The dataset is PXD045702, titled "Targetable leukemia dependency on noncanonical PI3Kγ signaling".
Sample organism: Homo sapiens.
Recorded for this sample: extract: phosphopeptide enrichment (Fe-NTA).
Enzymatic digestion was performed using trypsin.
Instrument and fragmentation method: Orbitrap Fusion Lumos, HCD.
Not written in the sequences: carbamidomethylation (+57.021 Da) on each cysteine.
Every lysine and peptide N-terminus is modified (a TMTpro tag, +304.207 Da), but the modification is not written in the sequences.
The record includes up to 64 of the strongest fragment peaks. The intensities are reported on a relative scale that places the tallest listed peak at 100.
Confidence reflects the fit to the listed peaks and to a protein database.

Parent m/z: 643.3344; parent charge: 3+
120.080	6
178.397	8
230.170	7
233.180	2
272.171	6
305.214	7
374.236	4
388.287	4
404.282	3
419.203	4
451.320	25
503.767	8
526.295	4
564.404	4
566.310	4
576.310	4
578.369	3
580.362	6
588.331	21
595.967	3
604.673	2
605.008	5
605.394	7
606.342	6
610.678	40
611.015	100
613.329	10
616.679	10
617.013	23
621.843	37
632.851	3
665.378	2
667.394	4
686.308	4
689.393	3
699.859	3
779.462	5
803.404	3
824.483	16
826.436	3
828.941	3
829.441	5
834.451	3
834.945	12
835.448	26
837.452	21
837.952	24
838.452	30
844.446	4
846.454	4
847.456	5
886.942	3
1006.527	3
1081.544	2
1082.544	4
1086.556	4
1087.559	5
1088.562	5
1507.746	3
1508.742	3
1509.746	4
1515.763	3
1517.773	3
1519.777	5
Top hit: S[Phospho]VDFRDPFEK (90%)
Molecular formula: C72[13C]14H133N16[15N]4O27P
Precursor error: +3.9 ppm
Share of listed intensity explained: 31%
Bond coverage: 4 of 9
Source protein: E3 ubiquitin-protein ligase RBBP6 (RBBP6, Q7Z6E9)
Species: Homo sapiens
Interpreted peaks:
451.320: y1 +K
580.362: y2 +E
824.483: y4 +PF
621.843: y7^2+ +FRD
686.308: b3 +S[Phospho]VD
613.329: y7-17^2+
588.331: b3-98
1006.527: b6-98
503.767: b6-98^2+
610.678: precursor-98^3+
419.203: DFR internal
120.080: imm(F)
305.214: intact tag